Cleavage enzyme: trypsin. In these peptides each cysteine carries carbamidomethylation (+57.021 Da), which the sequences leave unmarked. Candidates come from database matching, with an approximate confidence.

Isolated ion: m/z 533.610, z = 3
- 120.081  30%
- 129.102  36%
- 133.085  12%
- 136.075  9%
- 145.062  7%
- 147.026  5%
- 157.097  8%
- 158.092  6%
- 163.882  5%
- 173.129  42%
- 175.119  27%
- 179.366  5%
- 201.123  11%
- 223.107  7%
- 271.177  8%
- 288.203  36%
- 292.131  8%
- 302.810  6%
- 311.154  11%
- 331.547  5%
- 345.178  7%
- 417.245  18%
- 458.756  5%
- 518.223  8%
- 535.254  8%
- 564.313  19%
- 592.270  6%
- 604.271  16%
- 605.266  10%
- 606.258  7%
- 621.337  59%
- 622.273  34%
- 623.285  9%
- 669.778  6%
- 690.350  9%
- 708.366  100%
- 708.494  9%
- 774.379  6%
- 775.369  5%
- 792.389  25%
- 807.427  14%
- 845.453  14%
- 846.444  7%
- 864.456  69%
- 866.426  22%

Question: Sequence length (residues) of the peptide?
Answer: Residues: 14.

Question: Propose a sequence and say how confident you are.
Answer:
1. KEYNSIGVSGFEIR (near certain)

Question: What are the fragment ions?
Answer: 120.081 -> imm. F; 129.102 -> internal GV-CO; 136.075 -> imm. Y; 145.062 -> internal SG; 157.097 -> internal GV; 158.092 -> y_1-NH3; 173.129 -> internal SI-CO; 175.119 -> y_1; 201.123 -> internal SI; 271.177 -> y_2-NH3; 288.203 -> y_2; 292.131 -> internal SGF; 417.245 -> y_3; 518.223 -> b_4-NH3; 535.254 -> b_4; 564.313 -> y_4; 604.271 -> b_5-H2O; 621.337 -> y_5; 690.350 -> y_6-H2O; 708.366 -> y_6; 774.379 -> b_7-H2O; 792.389 -> b_7; 807.427 -> y_7; 846.444 -> y_8-H2O; 864.456 -> y_8

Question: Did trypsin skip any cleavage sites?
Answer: Missed cleavages: 1; C-terminal to K1.